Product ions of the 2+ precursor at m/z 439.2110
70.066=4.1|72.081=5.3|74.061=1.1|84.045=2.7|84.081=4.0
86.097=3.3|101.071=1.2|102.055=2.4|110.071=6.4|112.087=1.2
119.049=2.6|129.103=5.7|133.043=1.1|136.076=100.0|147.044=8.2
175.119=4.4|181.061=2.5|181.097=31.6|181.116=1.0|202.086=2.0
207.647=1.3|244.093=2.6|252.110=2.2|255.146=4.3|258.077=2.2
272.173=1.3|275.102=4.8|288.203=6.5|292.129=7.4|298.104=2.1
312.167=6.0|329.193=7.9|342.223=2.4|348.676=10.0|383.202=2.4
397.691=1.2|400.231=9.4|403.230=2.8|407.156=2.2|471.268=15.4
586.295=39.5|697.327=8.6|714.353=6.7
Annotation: 136.076 immonium Y, 586.295 y6, 471.268 y5, 348.676 y7-18^2, 400.231 y4, 697.327 y7-17, 329.193 y3, 292.129 b2, 714.353 y7, 312.167 y3-17, 275.102 b2-17, 175.119 y1, 255.146 y2-17, 70.066 immonium P, 84.045 immonium Q-17, 244.093 internal QD, 383.202 y4-17, 407.156 b3, 272.173 y2, 101.071 immonium Q, 112.087 immonium R-17
Hits:
  YQDAAGPR | near certain
Modified residues: none
Error: -1.7 ppm
Matched intensity: 71%
Bond coverage: 7 of 7
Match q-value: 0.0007
Species: Homo sapiens
Observed mass: 876.407 Da
Order not shown by the fragments: none

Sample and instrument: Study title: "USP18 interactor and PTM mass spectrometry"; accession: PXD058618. The specimen is from Homo sapiens. Sample details: strain: HEK293T; material: cells (immunoprecipitate gel band); extract: anti-FLAG immunoprecipitation. Protease: trypsin. The instrument was Q Exactive HF, and the fragmentation method was HCD.